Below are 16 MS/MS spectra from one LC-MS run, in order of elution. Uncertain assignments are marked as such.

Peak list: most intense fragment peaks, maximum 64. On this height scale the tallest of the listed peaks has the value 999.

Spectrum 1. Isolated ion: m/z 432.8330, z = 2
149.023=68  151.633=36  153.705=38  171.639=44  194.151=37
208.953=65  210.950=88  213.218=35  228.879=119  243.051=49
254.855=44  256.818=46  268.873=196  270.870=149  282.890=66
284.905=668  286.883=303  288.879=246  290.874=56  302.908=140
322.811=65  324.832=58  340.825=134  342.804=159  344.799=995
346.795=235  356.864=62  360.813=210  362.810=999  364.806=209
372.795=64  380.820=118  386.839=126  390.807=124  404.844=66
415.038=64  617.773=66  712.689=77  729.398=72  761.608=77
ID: unidentified

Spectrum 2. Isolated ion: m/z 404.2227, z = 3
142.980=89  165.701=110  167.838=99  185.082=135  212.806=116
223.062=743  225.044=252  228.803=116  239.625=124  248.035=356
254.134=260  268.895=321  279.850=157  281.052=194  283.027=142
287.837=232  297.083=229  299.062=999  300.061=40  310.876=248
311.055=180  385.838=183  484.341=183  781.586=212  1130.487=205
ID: not identified

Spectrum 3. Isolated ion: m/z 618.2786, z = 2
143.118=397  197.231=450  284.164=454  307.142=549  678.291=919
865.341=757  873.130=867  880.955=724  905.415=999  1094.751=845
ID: VAC(+57.02)NLNDAAC(+57.02)K
Confidence: 85%
Other candidates: anything else - 15%
Order taken from the database: V1-C3, N4-L5, N6-A9, C10-K11
Fragment matches:
* 307.142 = y2
* 678.291 = y6
* 905.415 = y8
* 143.118 = a2

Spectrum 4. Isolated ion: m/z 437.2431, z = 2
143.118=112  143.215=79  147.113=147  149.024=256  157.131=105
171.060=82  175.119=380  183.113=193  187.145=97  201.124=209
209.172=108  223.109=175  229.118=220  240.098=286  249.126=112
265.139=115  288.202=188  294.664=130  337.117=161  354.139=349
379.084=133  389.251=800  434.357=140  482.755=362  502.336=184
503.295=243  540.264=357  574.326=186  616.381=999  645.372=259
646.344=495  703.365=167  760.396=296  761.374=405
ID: EQNITIR
Confidence: 90%
Order taken from the database: E1-Q2
Fragment matches:
* 175.119 = y1
* 288.202 = y2
* 389.251 = y3
* 502.336 = y4
* 616.381 = y5
* 240.098 = b2-H2O
* 354.139 = b3-H2O

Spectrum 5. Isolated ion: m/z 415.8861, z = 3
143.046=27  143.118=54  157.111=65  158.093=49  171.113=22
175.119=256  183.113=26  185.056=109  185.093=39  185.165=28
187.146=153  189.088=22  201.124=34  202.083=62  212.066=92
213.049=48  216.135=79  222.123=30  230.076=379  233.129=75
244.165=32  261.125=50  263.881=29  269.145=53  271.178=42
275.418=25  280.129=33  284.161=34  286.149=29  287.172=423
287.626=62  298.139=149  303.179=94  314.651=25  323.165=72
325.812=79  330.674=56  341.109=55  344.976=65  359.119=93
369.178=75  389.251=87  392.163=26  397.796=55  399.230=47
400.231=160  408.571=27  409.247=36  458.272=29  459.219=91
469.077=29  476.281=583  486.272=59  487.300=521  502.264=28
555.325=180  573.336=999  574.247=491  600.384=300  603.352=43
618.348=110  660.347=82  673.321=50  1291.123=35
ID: SKQDDVPSTLR
Confidence: 99%
Order taken from the database: S1-K2, Q3-D4, T9-L10
Fragment matches:
* 175.119 = y1
* 389.251 = y3
* 476.281 = y4
* 573.336 = y5
* 287.172 = y5++
* 216.135 = b2
* 459.219 = b4
* 574.247 = b5
* 287.626 = b5++
* 673.321 = b6
* 158.093 = y1-NH3
* 271.178 = y2-NH3
* 458.272 = y4-H2O
* 555.325 = y5-H2O
* 185.093 = internal PS
* 189.088 = internal ST
* 284.161 = internal VPS
* 359.119 = internal QDD

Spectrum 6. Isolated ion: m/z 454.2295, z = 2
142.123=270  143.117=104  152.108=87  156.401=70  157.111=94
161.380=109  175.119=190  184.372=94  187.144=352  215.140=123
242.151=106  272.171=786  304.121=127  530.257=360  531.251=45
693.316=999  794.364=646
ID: LTYEEPR
Confidence: 99%
Protein: Protein METHYLENE BLUE SENSITIVITY 2 (MBS2, Q9FFD8) | Protein positions: 73-79 | Organism: Arabidopsis thaliana | Order taken from the database: none
Fragment matches:
* 175.119 = y1
* 272.171 = y2
* 530.257 = y4
* 693.316 = y5
* 794.364 = y6
* 215.140 = b2
* 187.144 = a2

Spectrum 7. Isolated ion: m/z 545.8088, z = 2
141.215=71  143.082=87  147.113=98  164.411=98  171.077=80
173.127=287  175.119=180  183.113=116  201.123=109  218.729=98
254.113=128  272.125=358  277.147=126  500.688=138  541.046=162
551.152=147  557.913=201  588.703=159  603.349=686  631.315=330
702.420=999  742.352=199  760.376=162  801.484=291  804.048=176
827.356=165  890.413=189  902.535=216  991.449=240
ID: STTVVGANTLK
Confidence: 98%
Order taken from the database: S1-T2, G6-L10
Fragment matches:
* 147.113 = y1
* 603.349 = y6
* 702.420 = y7
* 801.484 = y8
* 902.535 = y9
* 171.077 = b2-H2O
* 272.125 = b3-H2O
* 183.113 = internal TV-H2O
* 201.123 = internal TV

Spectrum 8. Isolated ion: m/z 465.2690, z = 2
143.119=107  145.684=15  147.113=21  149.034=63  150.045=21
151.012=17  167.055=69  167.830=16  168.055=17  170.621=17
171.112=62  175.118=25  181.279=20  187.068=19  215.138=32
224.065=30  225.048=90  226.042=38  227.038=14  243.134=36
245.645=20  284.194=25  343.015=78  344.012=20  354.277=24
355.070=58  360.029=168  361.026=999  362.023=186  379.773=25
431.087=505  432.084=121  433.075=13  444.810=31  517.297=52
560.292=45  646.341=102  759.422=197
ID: AVIEIQEK
Confidence: 65%
Other candidates: anything else - 35%
Fragment matches:
* 147.113 = y1
* 517.297 = y4
* 646.341 = y5
* 759.422 = y6
* 171.112 = b2
* 284.194 = b3
* 143.119 = a2

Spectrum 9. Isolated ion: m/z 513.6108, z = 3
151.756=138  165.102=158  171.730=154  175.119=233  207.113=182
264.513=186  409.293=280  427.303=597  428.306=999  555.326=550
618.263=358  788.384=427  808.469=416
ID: TKGDDTLGPVLSAHK
Confidence: 90%
Order taken from the database: T1-T6, P9-V10, L11-K15
Fragment matches:
* 555.326 = y5
* 808.469 = y8
* 618.263 = b6
* 788.384 = b8

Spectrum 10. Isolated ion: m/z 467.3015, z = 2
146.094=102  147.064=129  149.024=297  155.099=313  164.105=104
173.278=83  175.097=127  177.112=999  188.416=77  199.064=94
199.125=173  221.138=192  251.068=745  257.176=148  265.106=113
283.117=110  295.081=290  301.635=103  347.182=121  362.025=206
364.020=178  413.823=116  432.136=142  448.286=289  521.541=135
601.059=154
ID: no peptide assigned

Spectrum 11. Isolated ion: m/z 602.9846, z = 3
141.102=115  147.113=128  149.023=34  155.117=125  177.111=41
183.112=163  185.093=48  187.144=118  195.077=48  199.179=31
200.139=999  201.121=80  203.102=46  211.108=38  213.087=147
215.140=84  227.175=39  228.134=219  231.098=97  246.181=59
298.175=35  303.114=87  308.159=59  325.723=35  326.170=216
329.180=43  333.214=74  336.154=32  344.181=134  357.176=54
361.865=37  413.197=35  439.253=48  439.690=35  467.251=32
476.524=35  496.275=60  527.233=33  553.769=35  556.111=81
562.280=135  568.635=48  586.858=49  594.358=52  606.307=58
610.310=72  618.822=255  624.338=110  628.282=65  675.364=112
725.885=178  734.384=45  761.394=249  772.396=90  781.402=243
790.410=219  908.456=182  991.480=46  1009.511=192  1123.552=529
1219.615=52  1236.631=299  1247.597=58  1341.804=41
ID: unassigned

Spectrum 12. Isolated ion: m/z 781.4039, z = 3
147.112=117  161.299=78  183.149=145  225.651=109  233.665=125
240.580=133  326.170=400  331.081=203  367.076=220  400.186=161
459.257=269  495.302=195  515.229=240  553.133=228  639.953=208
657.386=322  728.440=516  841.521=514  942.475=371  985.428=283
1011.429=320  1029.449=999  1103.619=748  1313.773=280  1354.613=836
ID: (-17.03)-QMTMRPEATPLDFLIRPQSK
Confidence: 90%
Order taken from the database: Q1-T9, P10-L11, I15-R16, P17-S19
Fragment matches:
* 147.112 = y1
* 459.257 = y4
* 728.440 = y6
* 841.521 = y7
* 1103.619 = y9
* 1313.773 = y11
* 657.386 = y11++
* 1029.449 = b9
* 515.229 = b9++
* 1354.613 = b12
* 942.475 = b16++
* 1011.429 = b9-H2O
* 326.170 = internal PLD
* 495.302 = internal IRPQ

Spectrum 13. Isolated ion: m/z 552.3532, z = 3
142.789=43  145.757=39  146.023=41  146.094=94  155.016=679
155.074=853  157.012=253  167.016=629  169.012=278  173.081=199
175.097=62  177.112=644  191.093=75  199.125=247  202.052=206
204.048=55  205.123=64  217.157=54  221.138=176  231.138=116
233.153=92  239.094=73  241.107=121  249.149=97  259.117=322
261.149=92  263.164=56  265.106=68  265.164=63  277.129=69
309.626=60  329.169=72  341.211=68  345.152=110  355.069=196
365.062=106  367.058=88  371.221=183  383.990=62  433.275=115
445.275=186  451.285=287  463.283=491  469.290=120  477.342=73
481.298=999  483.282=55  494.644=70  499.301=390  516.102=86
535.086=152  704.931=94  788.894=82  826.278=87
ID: no peptide assigned

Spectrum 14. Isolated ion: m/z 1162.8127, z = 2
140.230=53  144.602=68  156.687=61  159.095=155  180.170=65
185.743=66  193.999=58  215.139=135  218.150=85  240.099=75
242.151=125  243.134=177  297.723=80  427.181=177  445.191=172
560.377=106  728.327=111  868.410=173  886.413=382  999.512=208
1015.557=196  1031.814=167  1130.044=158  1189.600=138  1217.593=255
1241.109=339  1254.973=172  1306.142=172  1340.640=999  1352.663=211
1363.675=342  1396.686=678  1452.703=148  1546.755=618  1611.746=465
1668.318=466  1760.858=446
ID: none found

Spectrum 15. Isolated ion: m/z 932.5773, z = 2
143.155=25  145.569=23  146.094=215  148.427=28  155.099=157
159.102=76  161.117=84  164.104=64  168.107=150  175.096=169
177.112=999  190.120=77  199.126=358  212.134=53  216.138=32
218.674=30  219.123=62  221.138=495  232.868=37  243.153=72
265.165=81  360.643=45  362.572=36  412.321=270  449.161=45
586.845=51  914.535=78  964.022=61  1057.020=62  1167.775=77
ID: not identified

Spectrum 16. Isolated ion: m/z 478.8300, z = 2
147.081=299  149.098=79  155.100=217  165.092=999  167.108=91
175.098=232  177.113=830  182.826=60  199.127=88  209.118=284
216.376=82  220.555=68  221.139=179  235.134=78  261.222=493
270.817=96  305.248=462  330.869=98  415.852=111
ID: unidentified

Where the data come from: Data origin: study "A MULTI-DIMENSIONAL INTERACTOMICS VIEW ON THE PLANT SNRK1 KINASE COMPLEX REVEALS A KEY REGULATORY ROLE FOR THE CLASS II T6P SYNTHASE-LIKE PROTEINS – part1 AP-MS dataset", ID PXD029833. Sample source (organism): Arabidopsis thaliana. Protease used: trypsin.